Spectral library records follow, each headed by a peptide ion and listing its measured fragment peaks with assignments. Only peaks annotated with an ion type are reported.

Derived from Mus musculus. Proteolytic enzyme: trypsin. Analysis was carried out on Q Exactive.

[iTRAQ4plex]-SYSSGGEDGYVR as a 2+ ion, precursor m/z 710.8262
136.076, 199 = Imm-Y
145.108, 283 = cleaved tag
158.092, 114 = y1-17
175.119, 513 = y1
204.145, 214 = a1
232.140, 999 = b1
257.160, 143 = y2-17
367.209, 60 = a2
395.204, 91 = b2
454.241, 67 = a3
464.226, 106 = b3-18
476.265, 85 = y4-18
494.272, 949 = y4
609.299, 134 = y5
683.311, 62 = b6
852.386, 117 = y8
927.382, 86 = b8
939.414, 173 = y9
984.405, 94 = b9
1026.450, 246 = y10
1189.511, 220 = y11
Reliability: very strong

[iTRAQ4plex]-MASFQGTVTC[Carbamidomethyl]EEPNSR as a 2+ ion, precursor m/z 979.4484
145.108, 494 = cleaved tag
175.119, 272 = y1
212.103, 226 = internal PN
248.155, 242 = a1
276.149, 329 = b1
347.187, 181 = b2
359.167, 136 = y3-17
406.225, 158 = a3
416.208, 669 = b3-18
434.219, 357 = b3
456.219, 433 = y4-17
473.246, 999 = y4
563.277, 250 = b4-18
602.288, 237 = y5
709.343, 163 = b5
766.370, 109 = b6
891.363, 117 = y7
992.412, 166 = y8
1091.475, 121 = y9
1192.519, 107 = y10
1249.548, 293 = y11
1360.581, 108 = y12-17
Reliability: very strong

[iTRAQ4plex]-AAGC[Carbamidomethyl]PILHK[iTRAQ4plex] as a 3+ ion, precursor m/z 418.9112
110.071, 234 = Imm-H
133.043, 60 = Imm-C(cam)
145.108, 203 = cleaved tag
183.149, 216 = internal PI-28
188.152, 42 = a1
211.144, 30 = internal PI
214.641, 202 = y2(2+)
216.146, 94 = b1
251.150, 51 = internal LH
287.184, 56 = b2
291.215, 999 = y1
344.205, 207 = b3
410.264, 69 = y2-18
428.274, 487 = y2
476.241, 383 = a4
504.236, 695 = b4
541.359, 156 = y3
686.380, 36 = a6
714.374, 44 = b6
Reliability: very strong

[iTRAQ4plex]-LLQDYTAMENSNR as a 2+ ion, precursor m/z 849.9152
136.076, 210 = Imm-Y
145.108, 999 = cleaved tag
158.092, 130 = y1-17
175.119, 624 = y1
230.197, 405 = a1
258.193, 659 = b1
272.135, 194 = y2-17
371.276, 196 = b2
473.210, 185 = y4-17
490.236, 437 = y4
499.336, 252 = b3
614.362, 588 = b4
619.281, 113 = y5
750.321, 199 = y6
821.359, 190 = y7
922.406, 252 = y8
1085.469, 714 = y9
1200.492, 331 = y10
1311.527, 135 = y11-17
1328.551, 217 = y11
1441.628, 233 = y12
1442.636, 257 = y12+i
Reliability: very strong

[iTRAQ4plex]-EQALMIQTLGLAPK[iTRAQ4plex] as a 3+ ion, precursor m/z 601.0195
145.108, 200 = cleaved tag
291.215, 625 = y1
388.267, 999 = y2
459.305, 182 = y3
473.248, 279 = b3
586.332, 623 = b4
629.411, 210 = y5
717.373, 630 = b5
830.457, 192 = b6
Reliability: very strong